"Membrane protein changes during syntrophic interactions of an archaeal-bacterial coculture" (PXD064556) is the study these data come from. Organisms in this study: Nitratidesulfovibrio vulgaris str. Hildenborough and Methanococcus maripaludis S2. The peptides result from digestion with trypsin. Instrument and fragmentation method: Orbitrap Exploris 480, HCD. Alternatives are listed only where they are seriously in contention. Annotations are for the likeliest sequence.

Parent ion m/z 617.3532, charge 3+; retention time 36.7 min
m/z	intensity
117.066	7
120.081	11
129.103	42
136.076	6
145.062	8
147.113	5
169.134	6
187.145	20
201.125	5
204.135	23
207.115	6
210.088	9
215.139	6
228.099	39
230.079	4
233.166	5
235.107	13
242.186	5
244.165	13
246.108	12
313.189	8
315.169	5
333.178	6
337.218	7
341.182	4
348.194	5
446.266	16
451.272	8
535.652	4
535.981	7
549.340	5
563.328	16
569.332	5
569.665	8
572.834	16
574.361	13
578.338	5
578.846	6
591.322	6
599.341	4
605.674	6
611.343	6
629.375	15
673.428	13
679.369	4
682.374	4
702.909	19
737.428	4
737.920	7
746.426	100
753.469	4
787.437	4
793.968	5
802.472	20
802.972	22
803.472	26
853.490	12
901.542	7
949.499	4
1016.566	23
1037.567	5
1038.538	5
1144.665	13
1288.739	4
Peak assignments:
y1 147.11
y2 204.14
y3 333.18
y4 446.27
y5 574.36
y6 673.43
y6^2 337.22
y7 802.47
y8 901.54
y8^2 451.27
y9 1016.57
y10 1144.67
y10^2 572.83
y11^2 629.38
y12^2 702.91
y13^2 746.43
y14^2 802.97
y14^3 535.65
y15^2 853.49
y15^3 569.33
b2 145.06
b3 246.11
b9 949.50
y1-H2O 129.10
y3-H2O 315.17
y13-H2O^2 737.43
y13-NH3^2 737.92
y14-H2O^2 793.97
b3-H2O 228.10
b4-H2O 341.18
a2 117.07
prec-H2O^3 611.34
internal-TI-CO 187.15
internal-IS 201.13
internal-SF-CO 207.12
internal-TI 215.14
internal-SF 235.11
internal-LK 242.19
internal-ISF 348.19
F immonium 120.08
y15^3 13C 569.67
y14^2 13C 803.47
Likeliest peptide: GSTISFLKDVEVKLEGK - 0.99
Mods: none
Calculated monoisotopic mass: 1849.0197 Da
Bonds covered: 15 of 16
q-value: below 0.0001
Protein match: Hypoxanthine phosphoribosyltransferase (hpt, Q72BP6)
Observed mass: 1849.038 Da